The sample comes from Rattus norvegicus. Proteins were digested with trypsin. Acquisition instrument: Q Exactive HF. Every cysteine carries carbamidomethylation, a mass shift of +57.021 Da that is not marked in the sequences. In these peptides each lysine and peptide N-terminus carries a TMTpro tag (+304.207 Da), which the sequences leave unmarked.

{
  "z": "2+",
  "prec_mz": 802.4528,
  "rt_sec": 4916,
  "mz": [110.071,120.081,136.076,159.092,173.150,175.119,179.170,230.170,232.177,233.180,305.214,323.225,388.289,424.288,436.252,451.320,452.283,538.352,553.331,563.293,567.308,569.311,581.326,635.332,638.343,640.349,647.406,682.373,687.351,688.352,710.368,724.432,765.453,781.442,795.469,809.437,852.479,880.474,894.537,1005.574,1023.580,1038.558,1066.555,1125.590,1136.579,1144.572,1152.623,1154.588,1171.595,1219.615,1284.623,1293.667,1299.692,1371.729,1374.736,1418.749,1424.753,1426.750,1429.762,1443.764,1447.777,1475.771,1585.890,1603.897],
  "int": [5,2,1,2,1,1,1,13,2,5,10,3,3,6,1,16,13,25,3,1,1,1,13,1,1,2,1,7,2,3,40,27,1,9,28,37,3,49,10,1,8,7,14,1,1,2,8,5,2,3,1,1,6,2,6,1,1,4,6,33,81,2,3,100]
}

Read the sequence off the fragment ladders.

In neutral form, the 2+ precursor at m/z 802.4528 has a mass of 1602.891 Da.

y ladder, starting at 19.018 for water plus a proton, read from the C-terminus:
y1 451.320: +432.302 = K(+304.21)
y2 538.352: +87.032 = S
y3 724.432: +186.080 = W
y4 795.469: +71.037 = A
y5 894.537: +99.068 = V
y6 1023.580: +129.043 = E
y7 1152.623: +129.043 = E
The gap from the last y ion to the whole peptide (MH+) is 451.28, which corresponds to F with the terminal +304.21

b series, read from the N-terminus, starting from a proton (1.007):
b1 452.283: +451.276 = F with the terminal +304.21
b2 581.326: +129.043 = E
b3 710.368: +129.042 = E
b4 809.437: +99.069 = V
b5 880.474: +71.037 = A
b6 1066.555: +186.081 = W
From the final b ion to the whole peptide (MH+ minus water): 519.33 = a mass that would fit K(+304.21) + S

The matched sequence, FEEVAWSK, has a theoretical mass of 1602.890 Da.

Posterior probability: 0.99
Fragment annotation: y1 451.32, y2 538.35, y3 724.43, y4 795.47, y5 894.54, y6 1023.58, y7 1152.62, b1 452.28, b2 581.33, b3 710.37, b4 809.44, b5 880.47, b6 1066.56, y6-H2O 1005.57, a1 424.29, a2 553.33, a3 682.37, a4 781.44, a5 852.48, a6 1038.56, parent 1603.90, imm F 120.08, imm W 159.09, cleaved tag 305.21